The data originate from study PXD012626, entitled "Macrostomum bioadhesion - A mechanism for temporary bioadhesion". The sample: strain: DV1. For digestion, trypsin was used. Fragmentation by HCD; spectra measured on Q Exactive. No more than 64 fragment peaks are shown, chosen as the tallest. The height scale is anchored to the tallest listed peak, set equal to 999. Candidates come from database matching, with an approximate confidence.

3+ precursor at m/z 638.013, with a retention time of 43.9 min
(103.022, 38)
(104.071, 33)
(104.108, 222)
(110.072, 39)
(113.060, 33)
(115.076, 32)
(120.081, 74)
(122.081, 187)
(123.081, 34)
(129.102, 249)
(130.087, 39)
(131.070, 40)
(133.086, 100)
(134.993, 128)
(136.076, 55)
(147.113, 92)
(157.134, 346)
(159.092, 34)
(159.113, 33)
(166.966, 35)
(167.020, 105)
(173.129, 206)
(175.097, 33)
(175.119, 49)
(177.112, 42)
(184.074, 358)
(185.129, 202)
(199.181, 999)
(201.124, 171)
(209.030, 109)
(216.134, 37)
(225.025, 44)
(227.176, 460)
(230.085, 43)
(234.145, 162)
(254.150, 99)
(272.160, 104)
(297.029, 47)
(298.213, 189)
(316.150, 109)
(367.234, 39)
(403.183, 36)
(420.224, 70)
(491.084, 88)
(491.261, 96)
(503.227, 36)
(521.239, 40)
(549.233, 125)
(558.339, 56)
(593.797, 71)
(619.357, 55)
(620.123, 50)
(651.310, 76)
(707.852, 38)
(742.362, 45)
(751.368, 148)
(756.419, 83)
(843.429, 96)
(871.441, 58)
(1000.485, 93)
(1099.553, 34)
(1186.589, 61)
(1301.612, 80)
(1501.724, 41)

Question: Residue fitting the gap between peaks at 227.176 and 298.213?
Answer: The separation is 71.037, consistent with alanine (A) at residue mass 71.037.

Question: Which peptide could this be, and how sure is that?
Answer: LIAISLDSVEDHKAWSK
Probability correct: 99%

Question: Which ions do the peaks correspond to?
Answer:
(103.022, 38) unassigned
(104.071, 33) unassigned
(104.108, 222) unassigned
(110.072, 39) imm. H
(113.060, 33) unassigned
(115.076, 32) unassigned
(120.081, 74) unassigned
(122.081, 187) unassigned
(123.081, 34) unassigned
(129.102, 249) y1-H2O
(130.087, 39) y1-NH3
(131.070, 40) unassigned
(133.086, 100) unassigned
(134.993, 128) unassigned
(136.076, 55) unassigned
(147.113, 92) y1
(157.134, 346) int IA-CO
(159.092, 34) imm. W
(159.113, 33) unassigned
(166.966, 35) unassigned
(167.020, 105) unassigned
(173.129, 206) int IS-CO
(175.097, 33) unassigned
(175.119, 49) unassigned
(177.112, 42) unassigned
(184.074, 358) unassigned
(185.129, 202) int IA
(199.181, 999) a2
(201.124, 171) int IS
(209.030, 109) unassigned
(216.134, 37) y2-H2O
(225.025, 44) unassigned
(227.176, 460) b2
(230.085, 43) unassigned
(234.145, 162) y2
(254.150, 99) int AIS-H2O
(272.160, 104) int AIS
(297.029, 47) unassigned
(298.213, 189) b3
(316.150, 109) int SLD
(367.234, 39) unassigned
(403.183, 36) int SLDS
(420.224, 70) y3
(491.084, 88) unassigned
(491.261, 96) y4
(503.227, 36) unassigned
(521.239, 40) unassigned
(549.233, 125) unassigned
(558.339, 56) unassigned
(593.797, 71) y10++
(619.357, 55) y5
(620.123, 50) unassigned
(651.310, 76) y11++
(707.852, 38) y12++
(742.362, 45) y13-H2O++
(751.368, 148) y13++
(756.419, 83) y6
(843.429, 96) y15++
(871.441, 58) y7
(1000.485, 93) y8
(1099.553, 34) y9
(1186.589, 61) y10
(1301.612, 80) y11
(1501.724, 41) y13

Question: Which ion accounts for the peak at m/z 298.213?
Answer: m/z: 298.213 | Ion: b3 | Description: the first 3 residues (LIA), charge 1+

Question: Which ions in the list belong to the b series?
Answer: b2 and b3.

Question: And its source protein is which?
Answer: Uncharacterized protein (BOX15_Mlig004483g1, A0A267ELJ2), residues 65 to 81; number of other genes with the same peptide: 1.